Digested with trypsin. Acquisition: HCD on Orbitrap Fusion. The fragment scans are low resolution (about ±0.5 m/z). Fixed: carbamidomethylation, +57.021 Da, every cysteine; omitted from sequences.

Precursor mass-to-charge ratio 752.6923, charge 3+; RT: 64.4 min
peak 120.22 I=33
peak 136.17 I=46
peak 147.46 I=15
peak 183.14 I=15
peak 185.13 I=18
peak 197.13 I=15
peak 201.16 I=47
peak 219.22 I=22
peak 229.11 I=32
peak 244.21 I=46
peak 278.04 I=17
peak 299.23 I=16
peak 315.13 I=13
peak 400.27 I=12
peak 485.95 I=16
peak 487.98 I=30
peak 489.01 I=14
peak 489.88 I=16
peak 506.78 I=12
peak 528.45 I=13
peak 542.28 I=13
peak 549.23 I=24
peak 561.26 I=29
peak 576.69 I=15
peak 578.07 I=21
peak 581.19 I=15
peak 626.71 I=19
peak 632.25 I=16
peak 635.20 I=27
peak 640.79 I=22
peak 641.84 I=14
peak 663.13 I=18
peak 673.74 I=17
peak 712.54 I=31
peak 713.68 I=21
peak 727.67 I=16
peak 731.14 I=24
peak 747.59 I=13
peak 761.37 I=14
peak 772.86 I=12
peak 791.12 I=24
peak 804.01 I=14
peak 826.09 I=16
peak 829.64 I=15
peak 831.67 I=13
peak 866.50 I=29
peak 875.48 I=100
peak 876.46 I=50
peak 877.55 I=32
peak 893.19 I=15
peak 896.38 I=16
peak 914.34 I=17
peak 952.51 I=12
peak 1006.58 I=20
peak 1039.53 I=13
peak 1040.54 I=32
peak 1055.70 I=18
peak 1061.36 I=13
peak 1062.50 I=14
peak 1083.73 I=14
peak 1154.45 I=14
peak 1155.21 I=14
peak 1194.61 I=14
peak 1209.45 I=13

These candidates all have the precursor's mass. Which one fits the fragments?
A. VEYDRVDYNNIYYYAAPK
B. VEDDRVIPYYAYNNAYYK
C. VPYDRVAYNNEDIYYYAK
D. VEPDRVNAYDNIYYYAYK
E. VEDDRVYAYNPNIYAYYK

A
Count the b and y ions that match: 18 for A, 5 for B, 3 for C, 5 for D and 4 for E.

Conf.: 0.99
Peak labels: 136.17 imm Y | 201.16 a2 | 229.11 b2 | 244.21 y2 | 315.13 y3 | 549.23 y5 | 712.54 y6 | 772.86 b12++ | 866.50 y14-H2O++ | 875.48 y7 | 876.46 y7 iso1 | 1040.54 b8 | 1055.70 b17++ | 1154.45 b9